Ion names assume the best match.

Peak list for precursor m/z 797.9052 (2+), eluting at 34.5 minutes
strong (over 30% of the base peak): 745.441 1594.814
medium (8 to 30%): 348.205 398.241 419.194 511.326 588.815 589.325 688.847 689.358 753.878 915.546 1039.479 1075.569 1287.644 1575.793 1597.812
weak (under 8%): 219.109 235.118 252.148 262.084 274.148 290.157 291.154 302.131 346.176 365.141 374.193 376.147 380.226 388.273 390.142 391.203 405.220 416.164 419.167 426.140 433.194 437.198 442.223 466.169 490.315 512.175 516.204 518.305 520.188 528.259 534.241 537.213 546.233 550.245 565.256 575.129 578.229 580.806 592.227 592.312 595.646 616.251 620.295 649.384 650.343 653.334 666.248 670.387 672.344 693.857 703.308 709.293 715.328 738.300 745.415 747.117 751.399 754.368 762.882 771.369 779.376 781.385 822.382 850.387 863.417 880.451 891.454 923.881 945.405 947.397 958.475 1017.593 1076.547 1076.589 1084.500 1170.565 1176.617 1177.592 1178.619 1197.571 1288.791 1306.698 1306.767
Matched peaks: 219.109 (b2), 348.205 (LPH internal), 398.241 (y4), 419.194 (b4), 511.326 (y5), 588.815 (y11(2+)), 653.334 (y12(2+)), 688.847 (y13(2+)), 745.441 (y7), 753.878 (y14-NH3(2+)), 822.382 (a8), 850.387 (b8), 915.546 (y9), 1075.569 (y10), 1084.500 (b10), 1176.617 (y11), 1197.571 (b11), 1287.644 (y12-H2O), 1594.814 (prec)
Plausible peptides:
* AFAETC[+57.0215]GLPHLPGPK | secure
Mods: carbamidomethylation on C6 | Intensity explained: 50% | Neutral mass: 1593.796 Da | Order not shown by the fragments: A1-F2, G7-L8, P9-H10, P12-K15

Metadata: The biological material was derived from Caulobacter vibrioides NA1000. Conditions of this sample: strain: NA1000; material: whole cells. Digestion of the proteins employed trypsin. The experiment used timsTOF Pro as its mass spectrometer.